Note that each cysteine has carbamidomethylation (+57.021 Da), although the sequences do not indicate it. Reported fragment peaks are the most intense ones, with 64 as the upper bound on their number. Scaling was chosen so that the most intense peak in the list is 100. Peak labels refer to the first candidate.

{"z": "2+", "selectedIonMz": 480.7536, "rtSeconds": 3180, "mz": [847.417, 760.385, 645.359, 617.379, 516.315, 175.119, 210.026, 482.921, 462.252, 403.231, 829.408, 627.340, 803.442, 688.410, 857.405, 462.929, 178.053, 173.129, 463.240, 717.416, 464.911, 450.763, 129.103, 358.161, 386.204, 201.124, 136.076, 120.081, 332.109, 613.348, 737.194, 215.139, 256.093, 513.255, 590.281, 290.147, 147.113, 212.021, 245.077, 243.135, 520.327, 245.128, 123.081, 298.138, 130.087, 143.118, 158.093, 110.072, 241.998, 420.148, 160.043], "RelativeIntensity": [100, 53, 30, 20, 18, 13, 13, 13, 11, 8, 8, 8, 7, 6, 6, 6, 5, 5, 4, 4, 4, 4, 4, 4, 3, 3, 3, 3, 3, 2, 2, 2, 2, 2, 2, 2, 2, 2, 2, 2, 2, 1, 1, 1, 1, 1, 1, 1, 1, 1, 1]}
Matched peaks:
847.417: y7
760.385: y6
645.359: y5
516.315: y4
175.119: y1
403.231: y3
829.408: y7-H2O
173.129: a2
358.161: int(DEL)
386.204: y3-NH3
201.124: b2
332.109: int(SDE)
215.139: int(EL-CO)
290.147: y2
245.077: int(DE)
243.135: int(EL)
298.138: b3-H2O
158.093: y1-NH3
Sequence: LSDELLDR
Confidence: 99%
Chemical formula: C40H69N11O16
Monoisotopic mass: 959.4924 Da
Error: +0.3 ppm
Explained intensity: 64%
Bond coverage: 7 of 7
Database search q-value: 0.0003
Organism: Chlamydomonas reinhardtii
Order not shown by the fragments: none

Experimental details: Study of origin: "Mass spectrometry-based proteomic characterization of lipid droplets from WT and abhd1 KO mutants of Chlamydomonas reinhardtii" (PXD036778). Sample from Chlamydomonas reinhardtii. Sample conditions: material: isolated lipid droplets; treatment: nitrogen starvation; genotype: abhd1-1 knockout. Protease for the digest: trypsin. The mass spectrometer used for acquisition was Q Exactive HF.